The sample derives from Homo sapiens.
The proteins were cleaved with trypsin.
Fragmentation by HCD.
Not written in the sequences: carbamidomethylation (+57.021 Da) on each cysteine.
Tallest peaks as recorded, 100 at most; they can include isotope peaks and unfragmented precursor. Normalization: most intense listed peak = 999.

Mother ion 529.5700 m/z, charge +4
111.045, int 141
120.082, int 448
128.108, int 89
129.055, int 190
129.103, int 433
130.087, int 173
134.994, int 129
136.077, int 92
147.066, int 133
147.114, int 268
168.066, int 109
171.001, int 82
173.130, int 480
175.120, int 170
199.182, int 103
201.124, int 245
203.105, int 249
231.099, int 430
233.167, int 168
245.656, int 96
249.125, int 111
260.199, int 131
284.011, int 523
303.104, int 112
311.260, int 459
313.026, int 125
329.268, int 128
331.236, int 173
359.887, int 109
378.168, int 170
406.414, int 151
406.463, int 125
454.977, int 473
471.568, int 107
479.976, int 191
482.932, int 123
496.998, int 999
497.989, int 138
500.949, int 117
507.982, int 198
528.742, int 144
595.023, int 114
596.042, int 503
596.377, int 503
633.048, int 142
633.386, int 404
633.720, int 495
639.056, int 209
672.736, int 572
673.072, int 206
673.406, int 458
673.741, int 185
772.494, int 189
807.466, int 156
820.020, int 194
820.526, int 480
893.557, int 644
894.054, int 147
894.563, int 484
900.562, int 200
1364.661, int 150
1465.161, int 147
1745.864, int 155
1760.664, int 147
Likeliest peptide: VTEFLQQKLKQSQLLALK
How sure: 90%
Chemical formula: C97H167N25O27
Precursor error: +2.2 ppm
Share of listed intensity explained: 41%
Bonds covered: 9 of 17
Source protein: CDK5 regulatory subunit-associated protein 3 (CDK5RAP3, Q96JB5)
Location: 433-450
Species: Homo sapiens
Order not fixed by the main ion series: L5-K10, S12-L15
Peaks accounted for: {"147.11": "y1", "260.20": "y2", "331.24": "y3", "772.49": "y7", "900.56": "y8", "820.02": "y14^2", "893.56": "y15^2", "596.04": "y15^3", "639.06": "y16^3", "672.74": "y17^3", "201.12": "b2", "129.10": "y1-H2O", "130.09": "y1-NH3", "173.13": "a2", "378.17": "int TEF", "120.08": "immonium F", "596.38": "y15^3 isotope", "673.07": "y17^3 isotope", "673.41": "y17^3 2nd isotope", "673.74": "y17^3 3rd isotope", "894.05": "y15^2 isotope"}